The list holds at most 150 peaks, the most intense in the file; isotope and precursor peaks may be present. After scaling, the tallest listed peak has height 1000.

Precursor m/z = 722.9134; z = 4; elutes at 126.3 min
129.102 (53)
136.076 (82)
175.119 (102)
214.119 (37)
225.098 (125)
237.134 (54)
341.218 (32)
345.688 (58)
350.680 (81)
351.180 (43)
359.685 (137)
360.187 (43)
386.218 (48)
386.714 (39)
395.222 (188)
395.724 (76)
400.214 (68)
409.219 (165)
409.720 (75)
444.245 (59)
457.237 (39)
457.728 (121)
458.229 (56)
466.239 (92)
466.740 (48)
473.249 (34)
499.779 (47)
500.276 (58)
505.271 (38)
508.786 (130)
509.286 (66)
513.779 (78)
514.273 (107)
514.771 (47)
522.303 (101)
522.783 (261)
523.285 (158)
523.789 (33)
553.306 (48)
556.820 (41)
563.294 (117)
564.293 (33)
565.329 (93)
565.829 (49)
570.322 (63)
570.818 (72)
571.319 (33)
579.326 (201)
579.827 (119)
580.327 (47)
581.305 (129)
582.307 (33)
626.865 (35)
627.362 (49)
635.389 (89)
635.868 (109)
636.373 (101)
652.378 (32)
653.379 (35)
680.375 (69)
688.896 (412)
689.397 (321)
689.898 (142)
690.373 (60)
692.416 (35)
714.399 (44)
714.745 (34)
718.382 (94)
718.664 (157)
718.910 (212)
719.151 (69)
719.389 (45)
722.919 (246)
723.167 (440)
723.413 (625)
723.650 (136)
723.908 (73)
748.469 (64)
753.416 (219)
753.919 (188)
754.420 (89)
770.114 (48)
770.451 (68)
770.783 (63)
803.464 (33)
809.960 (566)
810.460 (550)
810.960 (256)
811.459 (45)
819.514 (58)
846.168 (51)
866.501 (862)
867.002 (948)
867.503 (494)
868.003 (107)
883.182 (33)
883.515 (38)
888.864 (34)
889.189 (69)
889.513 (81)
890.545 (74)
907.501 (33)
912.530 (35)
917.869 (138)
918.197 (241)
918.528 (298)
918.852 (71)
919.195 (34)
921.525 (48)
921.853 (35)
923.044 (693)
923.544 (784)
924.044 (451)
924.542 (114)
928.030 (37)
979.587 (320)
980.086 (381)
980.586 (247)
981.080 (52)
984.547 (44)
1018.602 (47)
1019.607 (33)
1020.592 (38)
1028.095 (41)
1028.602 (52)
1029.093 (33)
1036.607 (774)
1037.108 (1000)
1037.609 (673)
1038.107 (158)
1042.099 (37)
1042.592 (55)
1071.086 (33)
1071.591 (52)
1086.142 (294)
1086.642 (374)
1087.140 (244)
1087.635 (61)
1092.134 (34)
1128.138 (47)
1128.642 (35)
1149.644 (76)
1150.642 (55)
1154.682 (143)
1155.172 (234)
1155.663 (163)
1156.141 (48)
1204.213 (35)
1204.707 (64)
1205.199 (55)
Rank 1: HSEKVHVNLLLLEARMQAALLYALR, 99%
PTMs: none; Formula: C130H218N38O34S; Precursor error: +0.9 ppm; Bond coverage: 21 of 24; Source protein: Sestrin-2 (SESN2, P58004); Measured neutral mass: 2887.624 Da
Peak annotations:
m/z 175.119: y_1
m/z 522.303: y_4
m/z 635.389: y_5
m/z 748.469: y_6
m/z 819.514: y_7
m/z 890.545: y_8
m/z 1018.602: y_9
m/z 1149.644: y_10
m/z 653.379: y_11^2
m/z 688.896: y_12^2
m/z 753.416: y_13^2
m/z 809.960: y_14^2
m/z 866.501: y_15^2
m/z 923.044: y_16^2
m/z 979.587: y_17^2
m/z 1036.607: y_18^2
m/z 1086.142: y_19^2
m/z 1154.682: y_20^2
m/z 770.114: y_20^3
m/z 1204.213: y_21^2
m/z 917.869: y_24^3
m/z 225.098: b_2
m/z 581.305: b_5
m/z 359.685: b_6^2
m/z 409.219: b_7^2
m/z 466.239: b_8^2
m/z 522.783: b_9^2
m/z 579.326: b_10^2
m/z 635.868: b_11^2
m/z 692.416: b_12^2
m/z 1071.086: b_19^2
m/z 714.399: b_19^3
m/z 505.271: y_4-NH3
m/z 680.375: y_12-NH3^2
m/z 1028.095: y_18-NH3^2
m/z 563.294: b_5-H2O
m/z 350.680: b_6-H2O^2
m/z 400.214: b_7-H2O^2
m/z 457.237: b_8-H2O^2
m/z 457.728: b_8-NH3^2
m/z 513.779: b_9-H2O^2
m/z 514.273: b_9-NH3^2
m/z 570.322: b_10-H2O^2
m/z 570.818: b_10-NH3^2
m/z 626.865: b_11-H2O^2
m/z 627.362: b_11-NH3^2
m/z 553.306: a_5
m/z 718.664: parent-NH3^4
m/z 214.119: int(VN)
m/z 237.134: int(VH)
m/z 341.218: int(NLL)
m/z 351.180: int(HVN)
m/z 444.245: int(SEKV)
m/z 136.076: Imm-Y
m/z 360.187: b_6^2+i
m/z 409.720: b_7^2+i
m/z 458.229: b_8-NH3^2+i
m/z 466.740: b_8^2+i
m/z 514.771: b_9-NH3^2+i
m/z 523.285: b_9^2+i
m/z 523.789: b_9^2+2i
m/z 564.293: b_5-H2O+i
m/z 571.319: b_10-NH3^2+i
m/z 579.827: b_10^2+i
m/z 580.327: b_10^2+2i
m/z 582.307: b_5+i
m/z 636.373: b_11^2+i
m/z 689.397: y_12^2+i
m/z 689.898: y_12^2+2i
m/z 718.910: parent-NH3^4+i
m/z 753.919: y_13^2+i
m/z 754.420: y_13^2+2i
m/z 770.451: y_20^3+i
m/z 770.783: y_20^3+2i
m/z 810.460: y_14^2+i
m/z 810.960: y_14^2+2i
m/z 811.459: y_14^2+3i
m/z 867.002: y_15^2+i
m/z 867.503: y_15^2+2i
m/z 868.003: y_15^2+3i
m/z 918.197: y_24^3+i
m/z 918.528: y_24^3+2i
m/z 923.544: y_16^2+i
m/z 924.044: y_16^2+2i
m/z 924.542: y_16^2+3i
m/z 980.086: y_17^2+i
m/z 980.586: y_17^2+2i
m/z 981.080: y_17^2+3i
m/z 1019.607: y_9+i
m/z 1028.602: y_18-NH3^2+i
m/z 1037.108: y_18^2+i
m/z 1037.609: y_18^2+2i
m/z 1038.107: y_18^2+3i
m/z 1071.591: b_19^2+i
m/z 1086.642: y_19^2+i
m/z 1087.140: y_19^2+2i
m/z 1087.635: y_19^2+3i
m/z 1150.642: y_10+i
m/z 1204.707: y_21^2+i
m/z 1205.199: y_21^2+2i

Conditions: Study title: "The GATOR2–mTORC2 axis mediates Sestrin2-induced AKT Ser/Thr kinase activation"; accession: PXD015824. The sample material stems from Homo sapiens. Conditions of this sample: strain: HepG2; material: cell lysate; extract: anti-Flag pull-down; time: 24 h after adenovirus. Digestion was done with trypsin. Note that the data were acquired on Orbitrap Fusion with HCD fragmentation.